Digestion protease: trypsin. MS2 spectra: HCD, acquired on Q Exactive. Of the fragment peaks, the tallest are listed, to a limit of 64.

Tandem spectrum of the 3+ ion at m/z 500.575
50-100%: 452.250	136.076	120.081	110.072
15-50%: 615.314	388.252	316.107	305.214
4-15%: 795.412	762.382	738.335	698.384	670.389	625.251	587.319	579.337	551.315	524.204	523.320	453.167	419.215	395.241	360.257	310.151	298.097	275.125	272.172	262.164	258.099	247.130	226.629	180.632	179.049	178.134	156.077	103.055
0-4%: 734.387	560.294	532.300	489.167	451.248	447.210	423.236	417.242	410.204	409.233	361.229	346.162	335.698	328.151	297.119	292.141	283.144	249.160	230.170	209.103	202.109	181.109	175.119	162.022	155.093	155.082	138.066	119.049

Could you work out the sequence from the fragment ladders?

With m/z 500.575 and charge 3+, the precursor has a neutral mass of 1498.703 Da.

y ions, from the C-terminus, starting at water plus a proton (19.018):
y1 179.049: +160.031 = C(+57.02)
y2 316.107: +137.058 = H
y3 453.167: +137.060 = H
y4 524.204: +71.037 = A
y5 625.251: +101.047 = T
y6 738.335: +113.084 = L/I
Delta mass, final y ion to intact peptide (MH+): 761.38 = a gap, left open

We read the b series from the N-terminus, starting from a proton (1.007):
b1 452.250: +451.243 = M(+15.99) with the terminal +304.21
b2 615.314: +163.064 = Y
b3 762.382: +147.068 = F

The spectrum is assigned to [TMTpro]-M[Oxidation]YFLTAHHC[Carbamidomethyl], calculated mass 1498.702 Da. The ladders do not distinguish L from I.

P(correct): 0.99
Fragment annotation: 120.08 immonium F; 136.08 immonium Y; 452.25 b1; 110.07 immonium H; 316.11 y2; 615.31 b2; 305.21 whole tag; 551.32 b2-CH4SO; 587.32 a2; 275.13 internal HH; 179.05 y1; 453.17 y3; 310.15 internal TAH; 625.25 y5; 298.10 y2-H2O; 698.38 b3-CH4SO; 738.34 y6; 762.38 b3; 524.20 y4; 247.13 internal HH-CO; 423.24 internal LTAH; 447.21 internal TAHH; 209.10 internal AH; 734.39 a3; 181.11 internal AH-CO; 292.14 internal TAH-H2O; 346.16 internal AHH